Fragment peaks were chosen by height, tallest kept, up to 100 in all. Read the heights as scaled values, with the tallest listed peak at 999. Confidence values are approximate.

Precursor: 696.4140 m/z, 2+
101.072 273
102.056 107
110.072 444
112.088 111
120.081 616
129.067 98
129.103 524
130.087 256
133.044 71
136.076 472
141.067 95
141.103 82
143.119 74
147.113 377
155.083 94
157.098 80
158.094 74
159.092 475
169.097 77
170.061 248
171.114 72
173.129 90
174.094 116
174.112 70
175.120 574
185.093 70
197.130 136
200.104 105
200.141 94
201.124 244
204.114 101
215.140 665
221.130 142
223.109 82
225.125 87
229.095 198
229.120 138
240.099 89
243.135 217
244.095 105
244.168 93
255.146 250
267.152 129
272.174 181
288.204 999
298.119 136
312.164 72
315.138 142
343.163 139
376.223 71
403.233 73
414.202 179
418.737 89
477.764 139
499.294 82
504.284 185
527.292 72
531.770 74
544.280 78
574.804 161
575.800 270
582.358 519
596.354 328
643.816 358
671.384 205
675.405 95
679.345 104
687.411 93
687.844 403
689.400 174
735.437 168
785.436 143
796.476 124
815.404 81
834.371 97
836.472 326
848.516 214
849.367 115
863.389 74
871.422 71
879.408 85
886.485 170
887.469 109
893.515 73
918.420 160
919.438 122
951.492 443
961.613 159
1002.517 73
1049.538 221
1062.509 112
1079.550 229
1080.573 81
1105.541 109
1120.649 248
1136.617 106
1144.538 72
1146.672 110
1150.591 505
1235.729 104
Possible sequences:
1. VENALIRPINPR | 0.99
Mods: none
Precursor mass error: +6.4 ppm
Cleavages seen: 8 of 11
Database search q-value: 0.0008
Neutral mass: 1390.813 Da
Explained peaks: 175.12 = y1, 582.36 = y10^2, 596.35 = y5, 255.15 = y2-17, 1120.65 = b10, 201.12 = a2, 848.52 = y7-17, 272.17 = y2, 414.20 = b4, 735.44 = y6-17, 961.61 = y8-17, 343.16 = b3, 229.12 = b2, 796.48 = b7, 112.09 = imm R-17, 1146.67 = y10-17, 102.06 = imm E, 687.41 = precursor-18^2, 499.29 = y4, 158.09 = y1-17, 893.52 = b8, 527.29 = b5

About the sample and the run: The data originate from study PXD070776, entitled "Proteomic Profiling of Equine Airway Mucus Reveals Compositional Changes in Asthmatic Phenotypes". Origin (species): Equus caballus. Experimental condition: material: airway mucus from bronchoalveolar lavage fluid; extract: Alcian Blue precipitated mucus pellet, FASP tryptic digest. Protein cleavage by trypsin. Instrument: Q Exactive HF (fragmentation by HCD).